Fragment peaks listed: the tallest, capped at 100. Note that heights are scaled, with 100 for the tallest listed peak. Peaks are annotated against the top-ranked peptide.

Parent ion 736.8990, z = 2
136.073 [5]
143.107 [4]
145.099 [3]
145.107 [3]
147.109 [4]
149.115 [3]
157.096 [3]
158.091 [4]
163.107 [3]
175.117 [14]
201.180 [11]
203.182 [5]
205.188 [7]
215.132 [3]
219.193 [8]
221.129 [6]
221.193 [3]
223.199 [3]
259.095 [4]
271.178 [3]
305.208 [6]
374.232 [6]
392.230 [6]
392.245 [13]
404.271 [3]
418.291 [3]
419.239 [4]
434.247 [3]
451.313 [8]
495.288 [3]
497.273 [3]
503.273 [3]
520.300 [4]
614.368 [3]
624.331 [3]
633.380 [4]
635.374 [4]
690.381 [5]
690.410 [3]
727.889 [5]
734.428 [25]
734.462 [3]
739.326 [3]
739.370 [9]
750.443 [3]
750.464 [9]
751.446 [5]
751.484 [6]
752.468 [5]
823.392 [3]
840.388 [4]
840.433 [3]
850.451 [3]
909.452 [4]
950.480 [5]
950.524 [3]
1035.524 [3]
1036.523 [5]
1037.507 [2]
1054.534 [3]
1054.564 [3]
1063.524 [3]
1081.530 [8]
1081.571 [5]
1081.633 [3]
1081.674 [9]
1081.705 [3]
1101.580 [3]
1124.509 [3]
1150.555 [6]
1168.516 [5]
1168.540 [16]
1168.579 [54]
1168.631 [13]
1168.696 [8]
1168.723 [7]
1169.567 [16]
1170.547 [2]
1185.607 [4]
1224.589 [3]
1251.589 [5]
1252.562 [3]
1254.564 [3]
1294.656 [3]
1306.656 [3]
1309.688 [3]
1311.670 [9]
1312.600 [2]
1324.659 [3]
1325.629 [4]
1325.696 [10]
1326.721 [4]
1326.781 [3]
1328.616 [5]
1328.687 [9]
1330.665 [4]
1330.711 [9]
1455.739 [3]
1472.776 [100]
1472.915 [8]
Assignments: 175.117 = y1, 419.239 = y3, 520.300 = y4, 633.380 = y5, 734.428 = y6, 950.480 = y8, 1081.530 = y9, 392.245 = b1, 624.331 = b3, 739.370 = b4, 1054.534 = b7, 158.091 = y1-NH3, 271.178 = y2-NH3, 503.273 = y4-NH3, 1063.524 = y9-H2O, 1036.523 = b7-H2O, 495.288 = a2, 727.889 = prec-H2O 2+, 1472.776 = prec
Assignment: (+304.21)-SMTDTLTMLR, very likely
Formula: C54[13C]7H109N16[15N]O20S2 | Calculated monoisotopic mass: 1471.7681 Da | Intensity explained: 33% | Backbone bonds with an ion: 8 of 9 | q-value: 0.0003 | Protein: Actin interacting protein 3-like C-terminal domain-containing protein (KIAA1217, A0ABI7XN02) | Organism: Felis catus | Observed mass: 1471.783 Da

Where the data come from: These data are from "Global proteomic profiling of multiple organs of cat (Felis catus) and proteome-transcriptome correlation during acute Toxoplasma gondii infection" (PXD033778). The material is from Felis catus. Conditions of this sample: time: 7 days post-infection. Proteolysis was carried out with trypsin. The data come from TripleTOF 5600.